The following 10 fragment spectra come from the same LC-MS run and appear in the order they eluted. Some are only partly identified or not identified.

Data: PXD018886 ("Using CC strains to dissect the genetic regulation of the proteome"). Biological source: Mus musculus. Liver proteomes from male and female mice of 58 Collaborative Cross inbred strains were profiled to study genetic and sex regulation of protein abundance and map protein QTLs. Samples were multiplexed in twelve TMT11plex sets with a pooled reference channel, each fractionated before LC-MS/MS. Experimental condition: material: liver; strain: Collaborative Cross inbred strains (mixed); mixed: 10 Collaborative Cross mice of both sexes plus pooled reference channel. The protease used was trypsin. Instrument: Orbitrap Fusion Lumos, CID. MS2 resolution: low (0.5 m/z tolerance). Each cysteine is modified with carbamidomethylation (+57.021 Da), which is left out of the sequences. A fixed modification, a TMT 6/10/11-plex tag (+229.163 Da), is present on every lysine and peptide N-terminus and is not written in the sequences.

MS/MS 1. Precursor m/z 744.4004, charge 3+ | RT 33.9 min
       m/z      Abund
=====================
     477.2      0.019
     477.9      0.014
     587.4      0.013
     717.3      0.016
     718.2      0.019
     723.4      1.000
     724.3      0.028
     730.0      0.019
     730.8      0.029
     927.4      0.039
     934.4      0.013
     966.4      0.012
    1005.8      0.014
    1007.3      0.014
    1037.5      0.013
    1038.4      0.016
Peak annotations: y6-17 (723.4) | y6-17+i (724.3)
Best candidate: AASGAPLRPATVLGTM(+15.99)EMGR, probability 0.30; or AASGAPLRPATVLGTMEM(+15.99)GR, probability 0.30; or something unlisted, probability 0.40

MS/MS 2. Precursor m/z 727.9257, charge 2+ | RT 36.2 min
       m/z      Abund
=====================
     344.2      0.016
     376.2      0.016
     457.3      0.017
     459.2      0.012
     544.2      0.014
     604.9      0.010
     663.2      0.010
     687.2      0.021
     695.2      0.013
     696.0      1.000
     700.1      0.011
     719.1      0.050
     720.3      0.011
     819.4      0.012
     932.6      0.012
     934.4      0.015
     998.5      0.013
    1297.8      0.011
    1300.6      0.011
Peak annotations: b1 (344.2) | y1 (376.2) | b2 (457.3) | parent-18^2 (719.1) | b5 (819.4)
Best candidate: NISFQIM(+15.99)K, probability 0.90
Modified residues: oxidation on M7
Matched intensity: 9%
Backbone bonds with an ion: 4 of 7
Source protein: Sulfotransferase 2A8 (Sult2a8, Q8BGL3)
Protein positions: 217-224
Organism: Mus musculus

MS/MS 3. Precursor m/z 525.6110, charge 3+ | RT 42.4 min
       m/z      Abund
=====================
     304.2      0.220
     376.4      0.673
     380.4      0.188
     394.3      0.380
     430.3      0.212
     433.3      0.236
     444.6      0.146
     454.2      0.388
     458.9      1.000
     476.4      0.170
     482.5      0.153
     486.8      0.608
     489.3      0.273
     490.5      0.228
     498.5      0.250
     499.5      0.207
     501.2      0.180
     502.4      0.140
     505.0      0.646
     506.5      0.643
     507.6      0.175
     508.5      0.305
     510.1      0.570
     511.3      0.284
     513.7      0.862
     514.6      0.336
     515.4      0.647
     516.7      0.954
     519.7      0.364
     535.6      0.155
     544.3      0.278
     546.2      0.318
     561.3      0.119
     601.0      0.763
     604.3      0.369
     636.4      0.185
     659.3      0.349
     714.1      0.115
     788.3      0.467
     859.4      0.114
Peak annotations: y2 (304.2) | y3 (433.3) | b2 (454.2) | b5^2 (458.9) | b6^2 (515.4) | parent-18^3 (519.7) | y4 (546.2) | y8^2 (561.3) | b8^2 (636.4) | y5 (659.3) | y6 (788.3)
Best candidate: SHFWELIEER, probability 0.99
Modified residues: only the fixed ones
Matched intensity: 29%
Backbone bonds with an ion: 6 of 9
Source protein: E3 ubiquitin-protein ligase makorin-1 (Mkrn1, Q9QXP6)
Protein positions: 417-426
Organism: Mus musculus

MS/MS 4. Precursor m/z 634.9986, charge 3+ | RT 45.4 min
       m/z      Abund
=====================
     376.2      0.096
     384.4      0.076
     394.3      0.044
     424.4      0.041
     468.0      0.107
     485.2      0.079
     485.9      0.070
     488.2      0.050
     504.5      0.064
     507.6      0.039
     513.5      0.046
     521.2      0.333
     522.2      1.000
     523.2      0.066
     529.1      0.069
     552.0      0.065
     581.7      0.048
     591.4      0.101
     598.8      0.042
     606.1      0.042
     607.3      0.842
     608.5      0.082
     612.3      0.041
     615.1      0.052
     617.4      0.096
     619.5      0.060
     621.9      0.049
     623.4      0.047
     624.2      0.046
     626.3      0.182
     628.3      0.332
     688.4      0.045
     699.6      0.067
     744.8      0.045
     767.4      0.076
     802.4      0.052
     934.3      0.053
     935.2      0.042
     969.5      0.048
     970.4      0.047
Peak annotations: b7^2 (468.0) | y4 (488.2) | y6 (688.4) | b7 (934.3) | y9 (969.5)
Best candidate: ECADAASPALSLAELR, probability 0.90
Modified residues: only the fixed ones
Matched intensity: 6%
Backbone bonds with an ion: 3 of 15
Source protein: Mutated in colorectal cancers (Mcc, E9PWI3)
Protein positions: 871-886
Organism: Mus musculus

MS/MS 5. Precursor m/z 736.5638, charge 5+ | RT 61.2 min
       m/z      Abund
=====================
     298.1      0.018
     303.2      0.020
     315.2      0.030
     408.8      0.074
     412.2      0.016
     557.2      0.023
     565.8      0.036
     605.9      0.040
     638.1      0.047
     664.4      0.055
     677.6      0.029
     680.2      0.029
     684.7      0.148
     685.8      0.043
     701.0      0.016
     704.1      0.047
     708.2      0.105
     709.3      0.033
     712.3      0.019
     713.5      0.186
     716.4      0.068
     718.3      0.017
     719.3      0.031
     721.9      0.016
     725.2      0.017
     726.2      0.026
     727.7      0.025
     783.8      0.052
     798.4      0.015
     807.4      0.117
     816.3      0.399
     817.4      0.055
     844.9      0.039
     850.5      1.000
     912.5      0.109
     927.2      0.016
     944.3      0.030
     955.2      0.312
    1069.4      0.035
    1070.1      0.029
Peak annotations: y2 (303.2) | y7^2 (408.8) | y9^2 (565.8) | b19^3 or a5 (713.5) | y6 (719.3) | b22^3 (807.4) | y7 (816.3) | y7+i (817.4) | b23^3 (850.5) | b24^3 (912.5) | b25^3 (955.2)
Best candidate: VLEVASGSGQHAAHFAQAFPNAEWQPSDVDQR, probability 0.90
Modified residues: only the fixed ones
Matched intensity: 68%
Backbone bonds with an ion: 6 of 31
Source protein: Methyltransferase-like 26 (Mettl26, Q9DCS2)
Protein positions: 31-62
Organism: Mus musculus

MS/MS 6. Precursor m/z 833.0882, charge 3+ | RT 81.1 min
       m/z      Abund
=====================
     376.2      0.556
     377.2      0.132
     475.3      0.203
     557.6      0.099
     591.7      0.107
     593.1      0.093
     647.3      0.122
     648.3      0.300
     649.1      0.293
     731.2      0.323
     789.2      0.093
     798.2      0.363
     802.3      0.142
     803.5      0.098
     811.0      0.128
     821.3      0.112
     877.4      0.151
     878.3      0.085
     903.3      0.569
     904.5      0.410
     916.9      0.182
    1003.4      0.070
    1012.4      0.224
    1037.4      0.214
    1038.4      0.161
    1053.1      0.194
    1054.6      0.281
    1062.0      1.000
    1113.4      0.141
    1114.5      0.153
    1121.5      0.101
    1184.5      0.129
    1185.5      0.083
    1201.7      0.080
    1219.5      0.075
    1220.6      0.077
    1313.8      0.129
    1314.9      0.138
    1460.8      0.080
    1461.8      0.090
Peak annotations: y1 (376.2) | y1+i (377.2) | y2 (475.3) | b9^2 (557.6) | b10-18^2 (591.7) | y4 (647.3) | b11-18^2 (648.3) | b12^2 (731.2) | y12^2 (798.2) | b6 (802.3) | b13^2 (811.0) | y6 (877.4) | y6+i (878.3) | b7 (903.3) | b7+i (904.5) | b15-18^2 (916.9) | b17^2 (1012.4) | y7 (1037.4) | y7+i (1038.4) | b18^2 (1062.0) | b9 (1113.4) | y8 (1184.5) | y8+i (1185.5) | b11 (1313.8) | b12 (1460.8) | b12+i (1461.8)
Best candidate: VGQGCATPLSLFCDDGDVK, probability 0.99
Modified residues: only the fixed ones
Matched intensity: 77%
Backbone bonds with an ion: 9 of 18
Source protein: Prolyl-tRNA synthetase associated domain-containing protein 1 (Prorsd1, Q9D820)
Protein positions: 101-119
Organism: Mus musculus

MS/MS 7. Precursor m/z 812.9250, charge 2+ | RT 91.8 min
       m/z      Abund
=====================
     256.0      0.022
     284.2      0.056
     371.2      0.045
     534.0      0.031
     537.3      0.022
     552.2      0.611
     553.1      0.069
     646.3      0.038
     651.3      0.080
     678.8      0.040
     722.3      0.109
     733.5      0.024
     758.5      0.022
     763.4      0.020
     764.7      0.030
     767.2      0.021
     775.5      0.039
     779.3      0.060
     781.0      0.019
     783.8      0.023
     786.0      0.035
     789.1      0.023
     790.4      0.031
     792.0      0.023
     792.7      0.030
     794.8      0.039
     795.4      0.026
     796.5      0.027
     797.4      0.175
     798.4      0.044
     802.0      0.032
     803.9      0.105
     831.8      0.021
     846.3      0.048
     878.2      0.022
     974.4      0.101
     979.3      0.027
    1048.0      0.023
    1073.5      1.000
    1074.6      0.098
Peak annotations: y4 (552.2) | y4+i (553.1) | b4 (646.3) | y5 (651.3) | y6 (779.3) | parent-18^2 (803.9) | b6 (846.3) | b7 (974.4) | b8 (1073.5) | b8+i (1074.6)
Best candidate: STDISLQVPWSY, probability 0.90
Modified residues: only the fixed ones
Matched intensity: 67%
Backbone bonds with an ion: 4 of 11
Source protein: Kynurenine 3-monooxygenase (Kmo, Q91WN4)
Protein positions: 468-479
Organism: Mus musculus

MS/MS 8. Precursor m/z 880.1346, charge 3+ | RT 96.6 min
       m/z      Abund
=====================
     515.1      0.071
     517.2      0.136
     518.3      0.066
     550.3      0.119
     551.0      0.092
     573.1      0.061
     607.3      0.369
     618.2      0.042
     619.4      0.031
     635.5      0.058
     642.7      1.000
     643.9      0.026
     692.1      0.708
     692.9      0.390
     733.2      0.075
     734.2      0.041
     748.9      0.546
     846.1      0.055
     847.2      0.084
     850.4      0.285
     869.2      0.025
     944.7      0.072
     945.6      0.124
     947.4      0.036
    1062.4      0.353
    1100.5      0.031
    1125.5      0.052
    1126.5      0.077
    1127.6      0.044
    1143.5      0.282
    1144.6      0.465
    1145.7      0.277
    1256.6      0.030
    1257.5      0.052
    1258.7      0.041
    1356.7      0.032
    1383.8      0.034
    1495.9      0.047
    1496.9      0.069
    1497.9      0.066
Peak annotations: y4 (517.2) | b10^2 (550.3) | a4 or b11^2 (607.3) | b12^2 (642.7) | b13^2 (692.1) | y6 (733.2) | y6+i (734.2) | y8 (947.4) | y10-18 (1125.5) | y10-17 (1126.5) | y10-17+i (1127.6) | y10 (1143.5) | y11 (1256.6) | b14 (1495.9)
Best candidate: NSGM(+15.99)PPGAAAIAVLPVTLDTPMNR, probability 0.90
Modified residues: oxidation on M4
Matched intensity: 47%
Backbone bonds with an ion: 7 of 23
Source protein: Dihydropteridine reductase (Qdpr, Q8BVI4)
Protein positions: 165-188
Organism: Mus musculus

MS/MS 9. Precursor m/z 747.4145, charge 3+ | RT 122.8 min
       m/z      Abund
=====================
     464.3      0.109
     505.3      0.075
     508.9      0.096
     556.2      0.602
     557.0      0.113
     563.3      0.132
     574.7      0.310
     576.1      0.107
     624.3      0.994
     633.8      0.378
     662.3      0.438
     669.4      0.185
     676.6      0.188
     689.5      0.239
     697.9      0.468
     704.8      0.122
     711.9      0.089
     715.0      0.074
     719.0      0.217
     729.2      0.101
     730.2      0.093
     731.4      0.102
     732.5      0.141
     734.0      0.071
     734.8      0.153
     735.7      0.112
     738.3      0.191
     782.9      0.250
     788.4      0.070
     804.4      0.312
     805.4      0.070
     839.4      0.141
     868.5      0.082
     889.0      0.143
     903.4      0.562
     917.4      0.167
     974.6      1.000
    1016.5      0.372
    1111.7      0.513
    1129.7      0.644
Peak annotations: y4 (464.3) | b2 (505.3) | b7^2 (508.9) | y10^2 (556.2) | y5 (563.3) | b3 (576.1) | b9^2 (633.8) | b10^2 (662.3) | y12^2 (669.4) | y6 (676.6) | b4 (689.5) | b11^2 (719.0) | b12^2 (782.9) | b5 (788.4) | y7 (804.4) | y7+i (805.4) | b13^2 (839.4) | y16^2 (868.5) | b14^2 (889.0) | b6 (903.4) | y9 (974.6) | b7 (1016.5) | y10 (1111.7) | b8 (1129.7)
Best candidate: CDAIVDLIHGIQIVSTTR, probability 0.99
Modified residues: only the fixed ones
Matched intensity: 68%
Backbone bonds with an ion: 13 of 17
Source protein: Nuclear pore membrane glycoprotein 210 (Nup210, Q9QY81)
Protein positions: 109-126
Organism: Mus musculus

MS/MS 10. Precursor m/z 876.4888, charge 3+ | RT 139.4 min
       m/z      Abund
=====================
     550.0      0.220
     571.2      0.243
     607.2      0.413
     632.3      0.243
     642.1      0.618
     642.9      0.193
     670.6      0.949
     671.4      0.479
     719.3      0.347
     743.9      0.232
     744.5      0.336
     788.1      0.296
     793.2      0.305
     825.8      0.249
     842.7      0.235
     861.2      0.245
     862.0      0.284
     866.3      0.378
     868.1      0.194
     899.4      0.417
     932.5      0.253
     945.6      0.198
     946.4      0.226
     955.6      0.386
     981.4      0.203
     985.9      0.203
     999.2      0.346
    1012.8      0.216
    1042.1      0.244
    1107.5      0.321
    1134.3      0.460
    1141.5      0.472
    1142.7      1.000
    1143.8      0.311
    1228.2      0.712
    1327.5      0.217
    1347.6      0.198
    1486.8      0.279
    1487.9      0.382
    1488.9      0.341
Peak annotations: b8^2 (550.0) | y11^2 (571.2) | y6 (632.3) | b11^2 (670.6) | y7 (719.3) | b12^2 (743.9) | y9 (945.6) | y11 (1141.5) | b12 (1486.8)
Best candidate: DVLETPVDLAGFPVLLSDTAGLR, probability 0.60; or something unlisted, probability 0.40